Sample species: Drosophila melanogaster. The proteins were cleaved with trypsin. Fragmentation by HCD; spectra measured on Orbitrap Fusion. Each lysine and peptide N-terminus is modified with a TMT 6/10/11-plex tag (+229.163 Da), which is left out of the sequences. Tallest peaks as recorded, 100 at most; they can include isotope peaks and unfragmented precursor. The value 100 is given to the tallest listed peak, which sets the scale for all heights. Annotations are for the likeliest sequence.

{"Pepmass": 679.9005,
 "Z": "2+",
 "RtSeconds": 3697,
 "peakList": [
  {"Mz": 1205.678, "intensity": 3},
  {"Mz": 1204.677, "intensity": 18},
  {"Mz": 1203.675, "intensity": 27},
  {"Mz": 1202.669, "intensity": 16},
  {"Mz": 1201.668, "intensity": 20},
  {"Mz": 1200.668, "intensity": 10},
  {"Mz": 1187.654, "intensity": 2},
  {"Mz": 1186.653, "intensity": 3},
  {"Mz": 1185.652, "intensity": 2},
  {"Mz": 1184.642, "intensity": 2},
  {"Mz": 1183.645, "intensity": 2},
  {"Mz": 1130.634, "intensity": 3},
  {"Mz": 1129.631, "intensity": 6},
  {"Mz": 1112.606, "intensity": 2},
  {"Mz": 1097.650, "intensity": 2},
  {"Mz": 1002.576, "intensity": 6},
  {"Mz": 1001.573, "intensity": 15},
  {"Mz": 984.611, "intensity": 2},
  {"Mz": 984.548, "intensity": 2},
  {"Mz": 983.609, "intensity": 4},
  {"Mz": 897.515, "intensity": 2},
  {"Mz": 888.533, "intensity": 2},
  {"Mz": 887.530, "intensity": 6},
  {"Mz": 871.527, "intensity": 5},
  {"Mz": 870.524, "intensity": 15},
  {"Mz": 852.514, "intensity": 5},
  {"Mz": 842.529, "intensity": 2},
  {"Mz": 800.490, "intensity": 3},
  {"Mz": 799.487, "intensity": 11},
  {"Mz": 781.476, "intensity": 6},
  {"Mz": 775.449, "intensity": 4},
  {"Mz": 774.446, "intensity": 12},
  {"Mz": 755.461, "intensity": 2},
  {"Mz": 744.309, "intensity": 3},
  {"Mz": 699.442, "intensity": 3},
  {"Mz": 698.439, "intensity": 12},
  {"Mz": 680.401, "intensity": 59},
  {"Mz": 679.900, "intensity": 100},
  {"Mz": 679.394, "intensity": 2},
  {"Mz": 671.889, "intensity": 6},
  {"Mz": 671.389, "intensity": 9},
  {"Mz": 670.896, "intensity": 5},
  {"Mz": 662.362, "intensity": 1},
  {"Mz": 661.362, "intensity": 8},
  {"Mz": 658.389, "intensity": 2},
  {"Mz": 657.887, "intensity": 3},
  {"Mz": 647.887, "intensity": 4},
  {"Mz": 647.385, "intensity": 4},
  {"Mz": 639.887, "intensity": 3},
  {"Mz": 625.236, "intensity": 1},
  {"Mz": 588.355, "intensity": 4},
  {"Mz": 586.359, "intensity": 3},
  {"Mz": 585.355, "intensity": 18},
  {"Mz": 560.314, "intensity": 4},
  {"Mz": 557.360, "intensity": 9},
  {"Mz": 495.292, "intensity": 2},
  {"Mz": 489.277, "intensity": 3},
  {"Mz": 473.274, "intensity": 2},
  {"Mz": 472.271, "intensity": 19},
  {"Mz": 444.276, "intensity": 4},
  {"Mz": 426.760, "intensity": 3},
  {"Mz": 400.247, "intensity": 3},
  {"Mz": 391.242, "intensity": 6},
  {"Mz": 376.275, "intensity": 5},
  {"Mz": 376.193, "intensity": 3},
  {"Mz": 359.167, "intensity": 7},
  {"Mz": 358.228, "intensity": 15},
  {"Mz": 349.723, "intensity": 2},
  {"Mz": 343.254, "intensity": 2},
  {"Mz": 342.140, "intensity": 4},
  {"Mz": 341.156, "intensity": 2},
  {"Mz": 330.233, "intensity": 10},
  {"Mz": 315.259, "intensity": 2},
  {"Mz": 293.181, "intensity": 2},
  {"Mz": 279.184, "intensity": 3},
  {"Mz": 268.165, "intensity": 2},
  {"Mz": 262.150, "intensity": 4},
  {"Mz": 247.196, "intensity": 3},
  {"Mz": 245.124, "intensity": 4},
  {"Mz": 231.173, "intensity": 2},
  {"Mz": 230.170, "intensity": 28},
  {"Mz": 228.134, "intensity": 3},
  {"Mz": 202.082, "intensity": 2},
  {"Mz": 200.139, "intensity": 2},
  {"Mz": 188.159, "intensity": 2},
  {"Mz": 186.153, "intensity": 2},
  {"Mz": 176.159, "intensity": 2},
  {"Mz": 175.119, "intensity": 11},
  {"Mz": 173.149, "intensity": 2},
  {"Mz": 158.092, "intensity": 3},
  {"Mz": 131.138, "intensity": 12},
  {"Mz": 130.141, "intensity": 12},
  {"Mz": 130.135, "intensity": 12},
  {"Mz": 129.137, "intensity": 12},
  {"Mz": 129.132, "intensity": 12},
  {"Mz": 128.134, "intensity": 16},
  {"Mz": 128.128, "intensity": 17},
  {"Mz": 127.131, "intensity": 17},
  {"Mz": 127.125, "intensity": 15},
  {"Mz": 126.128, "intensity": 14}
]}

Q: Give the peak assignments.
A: reporter ion (126.128); reporter ion (127.125); reporter ion (127.131); reporter ion (128.128); reporter ion (128.134); reporter ion (129.132); reporter ion (129.137); reporter ion (130.135); reporter ion (130.141); reporter ion (131.138); y1-NH3 (158.092); y1 (175.119); internal NI-CO (200.139); internal NS (202.082); internal NI (228.134); intact tag (230.170); intact tag 13C (231.173); y2-NH3 (245.124); y2 (262.150); a1 (330.233); b1 (358.228); y3-NH3 (359.167); y3 (376.193); b2 (472.271); b2 13C (473.274); y4 (489.277); a3 (557.360); y5 (560.314); b3 (585.355); b3 13C (586.359); y6 (661.362); y6 13C (662.362); parent-H2O^2 (670.896); parent-NH3^2 (671.389); parent-NH3^2 13C (671.889); parent^2 (679.900); parent^2 13C (680.401); b4 (698.439); b4 13C (699.442); y7 (774.446); y7 13C (775.449); b5-H2O (781.476); b5 (799.487); b5 13C (800.490); a6 (842.529); b6-H2O (852.514); b6 (870.524); b6 13C (871.527); y8 (887.530); y8 13C (888.533); b7 (983.609); y9-NH3 (984.548); b7 13C (984.611); y9 (1001.573); y9 13C (1002.576); b8 (1097.650)

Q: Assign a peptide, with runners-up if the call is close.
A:
1. QNILTAINSR, probability 0.99

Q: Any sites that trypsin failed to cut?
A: The peptide contains none.